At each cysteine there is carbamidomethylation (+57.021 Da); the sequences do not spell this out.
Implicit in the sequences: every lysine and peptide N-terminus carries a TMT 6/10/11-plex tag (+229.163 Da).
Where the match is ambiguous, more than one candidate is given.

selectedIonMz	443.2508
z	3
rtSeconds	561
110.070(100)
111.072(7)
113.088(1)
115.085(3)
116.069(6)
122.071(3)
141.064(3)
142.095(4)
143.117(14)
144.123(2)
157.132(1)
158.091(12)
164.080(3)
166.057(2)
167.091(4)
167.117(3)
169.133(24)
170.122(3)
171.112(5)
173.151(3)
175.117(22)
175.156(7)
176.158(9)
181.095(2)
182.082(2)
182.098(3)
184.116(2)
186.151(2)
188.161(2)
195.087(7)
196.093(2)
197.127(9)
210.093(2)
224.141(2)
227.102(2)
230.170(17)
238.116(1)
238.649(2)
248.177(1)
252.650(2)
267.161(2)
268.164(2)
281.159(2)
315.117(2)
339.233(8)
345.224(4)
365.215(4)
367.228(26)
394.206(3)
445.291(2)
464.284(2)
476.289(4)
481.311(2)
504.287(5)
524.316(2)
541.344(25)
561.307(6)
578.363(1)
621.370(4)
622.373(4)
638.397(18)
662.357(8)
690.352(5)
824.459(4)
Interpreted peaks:
* 175.12 = y1
* 345.22 = y3
* 541.34 = y5
* 638.40 = y6
* 824.46 = y8
* 367.23 = b1
* 184.12 = b1^2+
* 504.29 = b2
* 252.65 = b2^2+
* 561.31 = b3
* 281.16 = b3^2+
* 690.35 = b4
* 394.21 = b5^2+
* 158.09 = y1-NH3
* 524.32 = y5-NH3
* 621.37 = y6-NH3
* 339.23 = a1
* 476.29 = a2
* 662.36 = a4
* 143.12 = internal VA-CO
* 167.09 = internal HG-CO
* 169.13 = internal PV-CO
* 171.11 = internal VA
* 195.09 = internal HG
* 197.13 = internal PV
* 227.10 = internal EP
* 268.16 = internal PVA
* 365.22 = internal PPVA
* 464.28 = internal PPVAV
* 110.07 = immonium H
* 230.17 = tag ion
* 111.07 = immonium H isotope
Ranked matches:
- HHGEPPVAVR (0.99)
Molecular formula: C56[13C]4H95N18[15N]O15 | Calculated monoisotopic mass: 1326.7360 Da | Backbone bonds with an ion: 7 of 9 | Protein match: D-isomer specific 2-hydroxyacid dehydrogenase NAD-binding domain-containing protein (HaLaN_00704, A0A699Y7I6) | Residues: 139-148 | Precursor neutral mass: 1326.731 Da

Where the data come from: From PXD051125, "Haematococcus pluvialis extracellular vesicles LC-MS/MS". The sample: organism: Haematococcus pluvialis; material: extracellular vesicles from culture medium; treatment: high light (350 µmol/m2/s) and sodium acetate (45 mM) stress; extract: exosome protein extraction kit, tryptic peptides; method: TMT labelling, HPLC fractionation, LC-MS/MS. Proteins were digested with trypsin.